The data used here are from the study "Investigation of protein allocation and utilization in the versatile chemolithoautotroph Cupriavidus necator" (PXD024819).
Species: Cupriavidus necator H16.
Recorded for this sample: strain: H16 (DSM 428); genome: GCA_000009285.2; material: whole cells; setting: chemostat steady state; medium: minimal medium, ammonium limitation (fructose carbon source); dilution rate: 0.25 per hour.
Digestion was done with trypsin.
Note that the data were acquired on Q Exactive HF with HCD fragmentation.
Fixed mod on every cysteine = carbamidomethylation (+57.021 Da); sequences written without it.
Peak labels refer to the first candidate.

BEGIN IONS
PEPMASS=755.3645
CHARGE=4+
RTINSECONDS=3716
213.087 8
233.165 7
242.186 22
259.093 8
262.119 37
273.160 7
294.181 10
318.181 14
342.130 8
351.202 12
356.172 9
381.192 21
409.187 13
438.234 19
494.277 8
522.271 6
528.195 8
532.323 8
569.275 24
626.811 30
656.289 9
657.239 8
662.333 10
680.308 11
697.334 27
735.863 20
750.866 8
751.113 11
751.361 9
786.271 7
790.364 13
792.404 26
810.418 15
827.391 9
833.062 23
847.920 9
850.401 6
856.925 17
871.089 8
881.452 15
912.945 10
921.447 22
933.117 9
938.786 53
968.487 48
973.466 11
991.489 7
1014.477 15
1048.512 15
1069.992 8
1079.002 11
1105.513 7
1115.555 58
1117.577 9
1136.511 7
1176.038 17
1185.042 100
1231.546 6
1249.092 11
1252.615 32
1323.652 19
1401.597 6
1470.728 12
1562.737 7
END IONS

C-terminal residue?
K = lysine.

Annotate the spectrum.
* 294.181 = y2 +FK
* 351.202 = y3 +G
* 438.234 = y4 +S
* 569.275 = y5 +M
* 697.334 = y6 +Q
* 810.418 = y7 +I
* 881.452 = y8 +A
* 968.487 = y9 +S
* 1115.555 = y10 +F
* 1252.615 = y11 +H
* 626.811 = y11++
* 1323.652 = y12 +A
* 662.333 = y12++
* 1470.728 = y13 +F
* 735.863 = y13++
* 792.404 = y14++ +L
* 856.925 = y15++ +E
* 921.447 = y16++ +E
* 1014.477 = y18++ +GE
* 1079.002 = y19++ +E
* 1136.511 = y20++ +D
* 1185.042 = y21++ +P
* 790.364 = y21+++
* 1249.092 = y22++ +K
* 833.062 = y22+++
* 938.786 = y25+++ +GFI
* 262.119 = b3 +GFG
* 409.187 = b4 +F
* 522.271 = b5 +I
* 991.489 = b9
* 1048.512 = b10 +G
* 680.308 = y6-NH3
* 847.920 = y15-H2O++
* 1069.992 = y19-H2O++
* 1176.038 = y21-H2O++
* 381.192 = a4
* 494.277 = a5
* 750.866 = precursor-H2O++++
* 751.113 = precursor-NH3++++
* 213.087 = internal PD
* 242.186 = internal IK
* 259.093 = internal EE
* 318.181 = internal GFI
* 342.130 = internal PDE
* 356.172 = internal FAH
* 528.195 = internal PDEGE
* 657.239 = internal PDEGEE
* 751.361 = precursor-NH3++++ M+1

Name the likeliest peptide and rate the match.
GFGFIKPDEGEEELFAHFSAIQMSGFK (very high)